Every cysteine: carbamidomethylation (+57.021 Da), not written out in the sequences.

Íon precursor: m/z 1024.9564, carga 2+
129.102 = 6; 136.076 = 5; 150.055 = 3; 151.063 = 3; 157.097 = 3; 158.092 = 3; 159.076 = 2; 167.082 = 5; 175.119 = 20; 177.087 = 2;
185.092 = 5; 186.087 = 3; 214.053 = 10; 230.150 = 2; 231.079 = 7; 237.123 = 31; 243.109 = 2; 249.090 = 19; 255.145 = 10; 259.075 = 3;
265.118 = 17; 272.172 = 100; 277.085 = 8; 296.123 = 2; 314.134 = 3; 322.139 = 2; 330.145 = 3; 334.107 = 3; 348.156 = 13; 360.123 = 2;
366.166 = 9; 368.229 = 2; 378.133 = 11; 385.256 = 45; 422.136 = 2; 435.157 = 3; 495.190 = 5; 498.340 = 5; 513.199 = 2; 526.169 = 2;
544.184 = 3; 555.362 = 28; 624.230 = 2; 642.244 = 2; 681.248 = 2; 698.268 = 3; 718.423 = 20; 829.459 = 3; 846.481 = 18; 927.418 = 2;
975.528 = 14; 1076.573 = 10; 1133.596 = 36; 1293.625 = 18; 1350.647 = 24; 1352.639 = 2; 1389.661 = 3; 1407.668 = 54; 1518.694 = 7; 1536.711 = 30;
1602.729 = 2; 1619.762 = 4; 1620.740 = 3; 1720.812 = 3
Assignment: TYTM[Oxidation]EGGCGTEQYGIIPR (firm, 99%)
Modifications: oxidation on M4 | Theoretical neutral mass: 2047.8979 Da | Error: +0.2 ppm | Share of listed intensity explained: 88% | Bonds covered: 16 of 17
Fragment matches:
| m/z | ion |
|---|---|
| 136.076 | immonium Y |
| 158.092 | y1-NH3 |
| 159.076 | int GT |
| 175.119 | y1 |
| 231.079 | int TM[Oxidation]-H2O |
| 237.123 | a2 |
| 249.090 | int TM[Oxidation] |
| 255.145 | y2-NH3 |
| 259.075 | int M[Oxidation]E-H2O |
| 265.118 | b2 |
| 272.172 | y2 |
| 277.085 | int M[Oxidation]E |
| 334.107 | int M[Oxidation]EG |
| 348.156 | b3-H2O |
| 360.123 | int TM[Oxidation]E-H2O |
| 366.166 | b3 |
| 368.229 | y3-NH3 |
| 378.133 | int TM[Oxidation]E |
| 385.256 | y3 |
| 435.157 | int TM[Oxidation]EG |
| 495.190 | b4-H2O |
| 498.340 | y4 |
| 513.199 | b4 |
| 555.362 | y5 |
| 624.230 | b5-H2O |
| 642.244 | b5 |
| 681.248 | b6-H2O |
| 718.423 | y6 |
| 829.459 | y7-NH3 |
| 846.481 | y7 |
| 975.528 | y8 |
| 1076.573 | y9 |
| 1133.596 | y10 |
| 1293.625 | y11 |
| 1350.647 | y12 |
| 1389.661 | y13-H2O |
| 1407.668 | y13 |
| 1518.694 | y14-H2O |
| 1536.711 | y14 |

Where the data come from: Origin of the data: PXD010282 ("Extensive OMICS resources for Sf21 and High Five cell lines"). The study's record names Spodoptera frugiperda and Trichoplusia ni. Recorded for this sample: strain: Sf21; material: cells; extract: tryptic peptides, high pH reversed-phase prefractionated; method: MaxQuant Andromeda peak list, HCD FTMS. Digested with trypsin. The peak lists were processed by MaxQuant, which moves fragments of known charge to their 1+ m/z.